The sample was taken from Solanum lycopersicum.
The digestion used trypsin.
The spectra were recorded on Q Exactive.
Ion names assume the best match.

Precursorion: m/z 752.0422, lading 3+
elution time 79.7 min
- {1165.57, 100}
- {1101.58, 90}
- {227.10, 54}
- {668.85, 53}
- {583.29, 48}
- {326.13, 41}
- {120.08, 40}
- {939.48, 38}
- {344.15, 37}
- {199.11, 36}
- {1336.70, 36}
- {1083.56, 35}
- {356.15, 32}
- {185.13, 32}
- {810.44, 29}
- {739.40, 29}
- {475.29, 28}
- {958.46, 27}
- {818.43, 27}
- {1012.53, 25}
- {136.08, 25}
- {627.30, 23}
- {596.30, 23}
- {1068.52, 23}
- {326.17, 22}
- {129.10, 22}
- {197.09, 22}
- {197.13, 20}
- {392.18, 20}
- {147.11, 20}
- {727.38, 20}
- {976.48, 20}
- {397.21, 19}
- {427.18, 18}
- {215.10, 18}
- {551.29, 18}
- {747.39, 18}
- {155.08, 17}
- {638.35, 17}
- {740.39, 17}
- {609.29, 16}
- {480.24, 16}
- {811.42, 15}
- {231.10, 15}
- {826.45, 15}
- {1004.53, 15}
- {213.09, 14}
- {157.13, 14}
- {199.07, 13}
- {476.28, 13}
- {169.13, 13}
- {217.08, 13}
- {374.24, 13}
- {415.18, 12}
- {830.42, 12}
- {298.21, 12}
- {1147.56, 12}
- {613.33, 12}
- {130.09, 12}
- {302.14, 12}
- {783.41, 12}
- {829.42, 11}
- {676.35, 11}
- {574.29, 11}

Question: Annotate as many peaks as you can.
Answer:
* 147.11 = y1
* 374.24 = y3
* 475.29 = y4
* 638.35 = y5
* 739.40 = y6
* 810.44 = y7
* 939.48 = y8
* 1068.52 = y9
* 1165.57 = y10
* 583.29 = y10²⁺
* 613.33 = b6
* 976.48 = b9
* 129.10 = y1-H2O
* 130.09 = y1-NH3
* 397.21 = y7-NH3²⁺
* 1147.56 = y10-H2O
* 574.29 = y10-H2O²⁺
* 596.30 = b6-NH3
* 829.42 = b8-H2O
* 958.46 = b9-H2O
* 302.14 = int(EAT)
* 356.15 = int(PEE)
* 427.18 = int(PEEA)
* 120.08 = imm F
* 136.08 = imm Y

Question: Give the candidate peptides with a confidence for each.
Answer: QLLSNGFSEIPEEATYTNIK
Confidence in the match: 90%
Runners-up: -